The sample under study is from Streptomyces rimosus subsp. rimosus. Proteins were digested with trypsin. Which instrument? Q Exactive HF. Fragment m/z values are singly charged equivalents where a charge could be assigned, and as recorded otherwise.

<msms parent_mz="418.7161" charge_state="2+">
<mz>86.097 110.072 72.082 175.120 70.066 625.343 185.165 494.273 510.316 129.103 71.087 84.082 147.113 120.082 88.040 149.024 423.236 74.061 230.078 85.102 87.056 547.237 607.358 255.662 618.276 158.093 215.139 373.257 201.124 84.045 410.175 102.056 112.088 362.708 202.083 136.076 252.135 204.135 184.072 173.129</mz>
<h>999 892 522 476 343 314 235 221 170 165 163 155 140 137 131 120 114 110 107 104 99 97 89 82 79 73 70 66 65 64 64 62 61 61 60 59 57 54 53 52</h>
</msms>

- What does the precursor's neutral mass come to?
  835.418 Da. Working: subtract the proton mass 1.00728 from the m/z, then multiply by 2.

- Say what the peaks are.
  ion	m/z
immonium T	74.06
immonium L/I	86.10
a1	87.06
immonium D	88.04
immonium R-NH3	112.09
immonium F	120.08
y1-NH3	158.09
y1	175.12
a2	202.08
b2	230.08
y3	423.24
y4	494.27
y5	607.36

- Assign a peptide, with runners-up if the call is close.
  NDLAFTR (very likely, 95%)

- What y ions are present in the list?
  y1, y3, y4 and y5.

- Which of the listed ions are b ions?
  b2.

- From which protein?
  UvrABC system protein B (uvrB, A0ABY3Z926), residues 222 to 228.

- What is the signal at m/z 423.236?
  m/z: 423.236 | Ion: y3 | Description: the last 3 residues (FTR), charge 1+